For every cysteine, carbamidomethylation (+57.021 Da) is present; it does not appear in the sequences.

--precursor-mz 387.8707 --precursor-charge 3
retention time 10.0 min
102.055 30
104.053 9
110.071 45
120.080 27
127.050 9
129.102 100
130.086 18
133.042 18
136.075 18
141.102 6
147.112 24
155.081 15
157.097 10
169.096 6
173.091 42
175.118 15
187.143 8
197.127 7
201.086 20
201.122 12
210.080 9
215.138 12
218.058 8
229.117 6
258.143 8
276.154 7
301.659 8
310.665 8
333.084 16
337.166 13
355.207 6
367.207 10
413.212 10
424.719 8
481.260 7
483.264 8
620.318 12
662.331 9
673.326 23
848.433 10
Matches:
1. AEIDIHQAHK - almost certain, 99%
Modifications: none
Molecular formula: C50H80N16O16
Intensity explained: 55%
Cleavages seen: 7 of 9
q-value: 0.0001
Measured neutral mass: 1160.590 Da
Interpreted peaks: y1 +K 147.11 | y3 +AH 355.21 | y4 +Q 483.26 | y5 +H 620.32 | y5 2+ 310.67 | y6 2+ +I 367.21 | y7 +D 848.43 | y7 2+ 424.72 | y8 2+ +I 481.26 | b2 +AE 201.09 | y1-H2O 129.10 | y1-NH3 130.09 | a2 173.09 | imm(E) 102.06 | imm(H) 110.07

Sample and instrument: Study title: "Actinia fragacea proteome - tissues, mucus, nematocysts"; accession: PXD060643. Derived from Actinia fragacea. The proteins were cleaved with trypsin. Run on Q Exactive HF, fragmented with HCD.